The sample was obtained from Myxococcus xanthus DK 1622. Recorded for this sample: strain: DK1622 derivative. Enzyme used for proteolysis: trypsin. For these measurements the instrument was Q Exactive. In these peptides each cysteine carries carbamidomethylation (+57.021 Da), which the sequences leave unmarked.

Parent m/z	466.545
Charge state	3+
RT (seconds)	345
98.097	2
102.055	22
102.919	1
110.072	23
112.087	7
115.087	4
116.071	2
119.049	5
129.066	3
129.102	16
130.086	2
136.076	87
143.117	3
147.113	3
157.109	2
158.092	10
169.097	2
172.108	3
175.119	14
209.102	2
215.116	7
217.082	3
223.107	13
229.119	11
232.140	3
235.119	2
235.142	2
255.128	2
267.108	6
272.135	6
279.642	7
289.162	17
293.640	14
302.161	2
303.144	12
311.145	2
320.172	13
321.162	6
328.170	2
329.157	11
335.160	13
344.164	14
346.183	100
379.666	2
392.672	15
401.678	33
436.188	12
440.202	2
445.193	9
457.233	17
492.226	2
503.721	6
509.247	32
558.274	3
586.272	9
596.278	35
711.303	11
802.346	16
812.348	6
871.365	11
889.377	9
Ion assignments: y4 at 346.183, Imm-Y at 136.076, y6 at 596.278, b6 2+ at 401.678, y5 at 509.247, Imm-H at 110.072, Imm-E at 102.055, y3 at 289.162, b3 at 457.233, b6 at 802.346, b6-H2O 2+ at 392.672, y1 at 175.119, b5 2+ at 344.164, b4 2+ at 293.640, b5-H2O 2+ at 335.160, b2 at 320.172, b2-NH3 at 303.144, b7-H2O 2+ at 436.188, y7 at 711.303, y4-NH3 at 329.157, b3 2+ at 229.119, b7-H2O at 871.365, y1-NH3 at 158.092, b7 at 889.377, b7 2+ at 445.193, b4 at 586.272, Imm-R-NH3 at 112.087, y2-NH3 at 215.116, y8 at 812.348, int HE at 267.108, y3-NH3 at 272.135, int TD at 217.082, y2 at 232.140, a4 at 558.274, b3-NH3 at 440.202, y4-H2O at 328.170, b2-H2O at 302.161, y5-NH3 at 492.226, y5 2+ at 255.128, y1-H2O at 157.109
Top candidate: YRHETDSYGGGR (confidence 99%)
PTMs: none
Calculated monoisotopic mass: 1396.6120 Da
Backbone bonds with an ion: 10 of 11
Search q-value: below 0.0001
Protein: STAS domain-containing protein (MXAN_0670, Q1DEI5)
Position in protein: 41-52
Protein's organism: Myxococcus xanthus
Precursor neutral mass: 1396.613 Da
Stretches of unproven order: Y1-R2